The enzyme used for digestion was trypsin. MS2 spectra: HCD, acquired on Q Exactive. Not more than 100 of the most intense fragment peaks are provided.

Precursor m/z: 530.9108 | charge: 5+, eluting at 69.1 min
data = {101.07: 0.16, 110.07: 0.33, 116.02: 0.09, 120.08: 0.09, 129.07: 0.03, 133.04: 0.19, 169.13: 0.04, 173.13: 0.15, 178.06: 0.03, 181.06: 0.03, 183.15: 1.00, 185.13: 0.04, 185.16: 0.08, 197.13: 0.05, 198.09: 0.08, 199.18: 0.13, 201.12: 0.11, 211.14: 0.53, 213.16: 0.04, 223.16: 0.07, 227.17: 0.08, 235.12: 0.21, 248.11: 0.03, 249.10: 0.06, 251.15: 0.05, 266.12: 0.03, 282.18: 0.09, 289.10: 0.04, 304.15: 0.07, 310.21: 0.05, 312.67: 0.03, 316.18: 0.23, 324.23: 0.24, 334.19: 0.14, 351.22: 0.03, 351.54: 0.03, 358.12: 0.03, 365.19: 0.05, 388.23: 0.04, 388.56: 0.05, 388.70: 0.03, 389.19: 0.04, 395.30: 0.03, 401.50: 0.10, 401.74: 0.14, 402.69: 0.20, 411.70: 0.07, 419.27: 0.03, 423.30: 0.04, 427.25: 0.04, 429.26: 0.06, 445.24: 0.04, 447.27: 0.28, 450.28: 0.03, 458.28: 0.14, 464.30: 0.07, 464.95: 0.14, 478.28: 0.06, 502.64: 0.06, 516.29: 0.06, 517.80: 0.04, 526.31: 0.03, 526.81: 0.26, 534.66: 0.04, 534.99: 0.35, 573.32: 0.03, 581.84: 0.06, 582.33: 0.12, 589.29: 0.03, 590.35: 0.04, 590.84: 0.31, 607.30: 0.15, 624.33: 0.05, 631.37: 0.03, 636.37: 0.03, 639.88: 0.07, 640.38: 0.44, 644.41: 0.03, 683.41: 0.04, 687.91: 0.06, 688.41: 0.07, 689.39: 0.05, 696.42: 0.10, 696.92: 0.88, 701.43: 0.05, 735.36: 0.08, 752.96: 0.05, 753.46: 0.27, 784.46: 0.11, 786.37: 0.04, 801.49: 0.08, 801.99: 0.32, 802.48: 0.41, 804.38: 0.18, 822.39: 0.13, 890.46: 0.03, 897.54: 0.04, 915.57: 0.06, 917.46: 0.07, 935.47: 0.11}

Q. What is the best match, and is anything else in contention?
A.
#1 HPVLC[+57.0215]QSLLPILVQHITGPVR[+10.0083]PR[+10.0083]	near certain

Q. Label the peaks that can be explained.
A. {"imm. Q": 101.07, "imm. H": 110.07, "imm. C(cam)": 133.04, "internal-PV-CO": 169.13, "internal-SL-CO": 173.13, "internal-LP-CO": 183.15, "y1": 185.13, "internal-VL-CO": 185.16, "internal-PV": 197.13, "internal-LL-CO": 199.18, "internal-SL": 201.12, "internal-LP": 211.14, "internal-VL": 213.16, "internal-HI-CO": 223.16, "internal-LL": 227.17, "b2": 235.12, "internal-HI": 251.15, "internal-QH": 266.12, "y2": 282.18, "internal-C[+57.0215]Q": 289.10, "b5(2+)": 304.15, "internal-PVL": 310.21, "b3-H2O": 316.18, "internal-LLP": 324.23, "b3": 334.19, "y6(2+)": 351.22, "y9(3+)": 351.54, "internal-VQH": 365.19, "y7(2+)": 401.74, "b7-H2O(2+)": 402.69, "b7(2+)": 411.70, "a4": 419.27, "internal-PILV": 423.30, "y11(3+)": 427.25, "b4-H2O": 429.26, "b4": 447.27, "y8(2+)": 458.28, "y12(3+)": 464.95, "internal-LVQH": 478.28, "y13(3+)": 502.64, "y9-H2O(2+)": 517.80, "y9(2+)": 526.81, "y14(3+)": 534.99, "y10-H2O(2+)": 581.84, "y10-NH3(2+)": 582.33, "b5-H2O": 589.29, "y10(2+)": 590.84, "b5": 607.30, "y11-H2O(2+)": 631.37, "y11(2+)": 640.38, "y5": 644.41, "y12-H2O(2+)": 687.91, "y12-NH3(2+)": 688.41, "y12(2+)": 696.92, "y6": 701.43, "b6": 735.36, "y13(2+)": 753.46, "y14(2+)": 801.99, "y7": 802.48, "b7-H2O": 804.38, "b7": 822.39, "y8": 915.57, "b8-H2O": 917.46, "b8": 935.47}